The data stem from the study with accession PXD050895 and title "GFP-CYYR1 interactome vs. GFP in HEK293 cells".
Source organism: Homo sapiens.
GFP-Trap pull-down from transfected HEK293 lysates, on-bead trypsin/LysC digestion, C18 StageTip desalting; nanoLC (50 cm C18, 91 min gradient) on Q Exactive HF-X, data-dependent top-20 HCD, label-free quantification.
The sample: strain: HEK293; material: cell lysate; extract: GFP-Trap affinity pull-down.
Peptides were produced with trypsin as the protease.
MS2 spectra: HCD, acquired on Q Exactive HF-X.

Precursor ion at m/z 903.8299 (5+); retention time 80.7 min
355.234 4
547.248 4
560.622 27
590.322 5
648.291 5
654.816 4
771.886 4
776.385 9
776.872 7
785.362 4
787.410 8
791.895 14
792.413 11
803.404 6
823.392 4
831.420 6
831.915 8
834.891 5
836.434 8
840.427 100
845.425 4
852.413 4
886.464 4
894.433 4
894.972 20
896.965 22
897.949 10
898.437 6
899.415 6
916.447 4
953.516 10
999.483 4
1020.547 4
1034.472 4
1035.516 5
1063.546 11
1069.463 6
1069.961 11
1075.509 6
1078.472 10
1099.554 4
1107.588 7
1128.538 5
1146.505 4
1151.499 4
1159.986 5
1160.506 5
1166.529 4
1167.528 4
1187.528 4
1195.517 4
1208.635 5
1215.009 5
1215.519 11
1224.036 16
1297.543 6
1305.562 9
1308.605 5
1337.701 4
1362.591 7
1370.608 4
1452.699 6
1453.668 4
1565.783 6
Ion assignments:
- 560.622: y15^3+
- 590.322: y5
- 785.362: b12^2+
- 787.410: y21^3+
- 791.895: y14^2+
- 831.420: y15-H2O^2+
- 831.915: y15-NH3^2+
- 834.891: b13^2+
- 840.427: y15^2+
- 852.413: y7
- 896.965: y16^2+
- 899.415: b14^2+
- 953.516: y17^2+
- 1034.472: b26^3+
- 1063.546: y19^2+
- 1069.463: b17-H2O^2+
- 1069.961: b17-NH3^2+
- 1078.472: b17^2+
- 1151.499: b18-NH3^2+
- 1159.986: b18^2+
- 1195.517: b19^2+
- 1215.009: b20-H2O^2+
- 1215.519: b20-NH3^2+
- 1224.036: b20^2+
- 1305.562: b21^2+
- 1565.783: y14-NH3
Sequence: QHEEFIWLHDSFVENEDYAGYIIPPAPPRPDFDASREK
Assignment confidence: high
Calculated monoisotopic mass: 4514.1244 Da
Precursor mass error: -2.5 ppm
Matched intensity: 60%
Cleavages seen: 14 of 37
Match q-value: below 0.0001
Order not fixed by the main ion series: Q1-F12, N15-D17, P25-A26, P27-D31, F32-D33, A34-K38